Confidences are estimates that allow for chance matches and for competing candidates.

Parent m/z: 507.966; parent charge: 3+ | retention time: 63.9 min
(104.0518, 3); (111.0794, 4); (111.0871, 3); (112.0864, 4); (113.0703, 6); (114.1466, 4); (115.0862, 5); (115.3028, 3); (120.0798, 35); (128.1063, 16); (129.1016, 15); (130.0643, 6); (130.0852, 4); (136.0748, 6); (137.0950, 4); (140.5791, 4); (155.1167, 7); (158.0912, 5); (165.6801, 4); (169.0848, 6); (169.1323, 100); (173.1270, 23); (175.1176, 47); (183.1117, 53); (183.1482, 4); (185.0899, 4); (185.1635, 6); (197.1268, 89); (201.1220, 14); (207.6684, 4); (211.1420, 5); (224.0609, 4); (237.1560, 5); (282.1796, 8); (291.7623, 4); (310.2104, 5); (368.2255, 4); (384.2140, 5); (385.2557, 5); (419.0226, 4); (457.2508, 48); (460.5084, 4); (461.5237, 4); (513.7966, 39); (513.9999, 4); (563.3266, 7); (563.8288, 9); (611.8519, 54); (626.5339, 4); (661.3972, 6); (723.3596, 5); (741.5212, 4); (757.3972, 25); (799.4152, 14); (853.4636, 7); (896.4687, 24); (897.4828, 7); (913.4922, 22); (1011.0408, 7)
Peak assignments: 104.0518: imm. M; 112.0864: imm. R-NH3; 158.0912: y1-NH3; 169.1323: int VP-CO; 173.1270: a2; 175.1176: y1; 183.1117: b2-H2O; 183.1482: int LP-CO; 185.0899: int PS; 197.1268: int VP; 201.1220: b2; 211.1420: int LP; 282.1796: b3-H2O; 310.2104: int PVL; 368.2255: y3-NH3; 385.2557: y3; 457.2508: y8(2+); 513.7966: y9(2+); 563.3266: y10(2+); 563.8288: y10(2+)+i; 611.8519: y11(2+); 661.3972: y12(2+); 799.4152: y7-NH3; 896.4687: y8-NH3; 913.4922: y8
Best candidate: VTVPVLPSGMRPLR, probability 0.99
Calculated mass: 1520.8861 Da
Share of listed intensity explained: 72%
Bonds covered: 7 of 13
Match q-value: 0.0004
Protein's organism: Streptomyces coelicolor

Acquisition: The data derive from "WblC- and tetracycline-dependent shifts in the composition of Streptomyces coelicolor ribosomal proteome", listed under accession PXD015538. The material is from Streptomyces coelicolor A3(2). Recorded for this sample: strain: A3(2); material: 70S ribosome fraction; genotype: wblC deletion mutant; treatment: tetracycline; dose: 0.25 µg/ml; time: 2 h. Proteins were subjected to digestion with trypsin. Acquisition details: instrument Q Exactive, fragmentation HCD.